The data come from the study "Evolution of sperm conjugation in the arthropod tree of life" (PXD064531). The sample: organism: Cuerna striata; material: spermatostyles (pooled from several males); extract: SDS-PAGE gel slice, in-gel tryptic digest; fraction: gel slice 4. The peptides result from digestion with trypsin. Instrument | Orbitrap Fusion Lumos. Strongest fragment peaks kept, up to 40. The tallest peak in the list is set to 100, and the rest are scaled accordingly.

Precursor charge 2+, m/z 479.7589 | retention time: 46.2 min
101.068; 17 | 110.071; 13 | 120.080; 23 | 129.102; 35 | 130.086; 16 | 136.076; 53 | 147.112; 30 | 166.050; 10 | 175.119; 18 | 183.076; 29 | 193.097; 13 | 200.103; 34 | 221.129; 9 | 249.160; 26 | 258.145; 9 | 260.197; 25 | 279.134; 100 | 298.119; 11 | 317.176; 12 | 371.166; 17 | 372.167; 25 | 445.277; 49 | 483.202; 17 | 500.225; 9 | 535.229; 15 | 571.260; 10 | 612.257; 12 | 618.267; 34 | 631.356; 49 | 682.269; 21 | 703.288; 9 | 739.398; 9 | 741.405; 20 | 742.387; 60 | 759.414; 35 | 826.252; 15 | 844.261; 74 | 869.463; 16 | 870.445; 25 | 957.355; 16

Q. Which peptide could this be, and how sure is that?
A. AQQWGQLK (confident)

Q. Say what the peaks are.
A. 129.102 [y(1)-H2O], 130.086 [y(1)-NH3], 147.112 [y(1)], 183.076 [b(2)-NH3], 200.103 [b(2)], 260.197 [y(2)], 372.167 [int(QWG)], 445.277 [y(4)], 500.225 [int(QQWG)], 571.260 [b(5)], 631.356 [y(5)], 742.387 [y(6)-NH3], 759.414 [y(6)], 870.445 [y(7)-NH3]

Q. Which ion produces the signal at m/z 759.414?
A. m/z 759.414 is due to y(6), that is, the last 6 residues (QWGQLK), charge 1+.

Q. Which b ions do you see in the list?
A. b2 and b5.

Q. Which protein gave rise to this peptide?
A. Ras-related protein Rab-7a (g.23771, A0A1B6G7W5, Cuerna arida), residues 175 to 182.

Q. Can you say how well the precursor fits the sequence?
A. Against the calculated m/z of 479.7589, the error is 0.0 ppm.